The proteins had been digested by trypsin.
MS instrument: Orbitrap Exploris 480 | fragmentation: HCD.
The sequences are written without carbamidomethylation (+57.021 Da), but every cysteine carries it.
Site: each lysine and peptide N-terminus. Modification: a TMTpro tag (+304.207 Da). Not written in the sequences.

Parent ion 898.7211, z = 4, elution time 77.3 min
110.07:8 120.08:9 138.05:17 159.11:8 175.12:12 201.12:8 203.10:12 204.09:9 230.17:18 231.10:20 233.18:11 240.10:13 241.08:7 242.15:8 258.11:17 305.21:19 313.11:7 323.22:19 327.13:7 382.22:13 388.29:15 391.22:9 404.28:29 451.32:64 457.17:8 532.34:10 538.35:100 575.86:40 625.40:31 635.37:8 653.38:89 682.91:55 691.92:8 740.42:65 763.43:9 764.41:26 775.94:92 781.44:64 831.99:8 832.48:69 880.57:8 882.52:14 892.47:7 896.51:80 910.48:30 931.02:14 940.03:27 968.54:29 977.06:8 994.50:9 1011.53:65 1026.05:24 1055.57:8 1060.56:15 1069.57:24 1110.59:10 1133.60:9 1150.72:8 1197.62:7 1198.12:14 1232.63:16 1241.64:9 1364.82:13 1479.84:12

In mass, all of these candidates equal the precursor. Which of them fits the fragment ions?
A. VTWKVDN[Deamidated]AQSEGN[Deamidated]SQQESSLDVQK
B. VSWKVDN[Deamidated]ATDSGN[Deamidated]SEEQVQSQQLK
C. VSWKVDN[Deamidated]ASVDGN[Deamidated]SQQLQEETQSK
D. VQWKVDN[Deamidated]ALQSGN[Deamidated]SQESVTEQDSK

D = VQWKVDN[Deamidated]ALQSGN[Deamidated]SQESVTEQDSK. In terms of matched b and y ions, the counts are 2 for A, 2 for B, 4 for C and 28 for D.

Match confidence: 98%
Peaks accounted for: int. VT at 201.12, int. TE-CO at 203.10, int. TE at 231.10, int. QE-H2O at 240.10, int. LQ at 242.15, int. QE at 258.11, tag ion at 305.21, y(4)-H2O^2 at 382.22, y(4)^2 at 391.22, b(1) at 404.28, y(1) at 451.32, b(2) at 532.34, y(2) at 538.35, b(4)^2 at 575.86, b(5)^2 at 625.40, y(3)-H2O at 635.37, y(3) at 653.38, b(6)^2 at 682.91, b(7)^2 at 740.42, y(4)-H2O at 763.43, y(4)-NH3 at 764.41, b(8)^2 at 775.94, y(4) at 781.44, b(9)^2 at 832.48, y(5)-H2O at 892.47, b(10)^2 at 896.51, y(5) at 910.48, b(11)-H2O^2 at 931.02, b(11)^2 at 940.03, b(12)^2 at 968.54, y(6)-NH3 at 994.50, y(6) at 1011.53, b(13)^2 at 1026.05, b(14)-H2O^2 at 1060.56, b(14)^2 at 1069.57, y(7) at 1110.59, b(15)^2 at 1133.60, b(4) at 1150.72, y(8) at 1197.62, b(16)^2 at 1198.12, b(17)-H2O^2 at 1232.63, b(17)^2 at 1241.64, b(6) at 1364.82, b(7) at 1479.84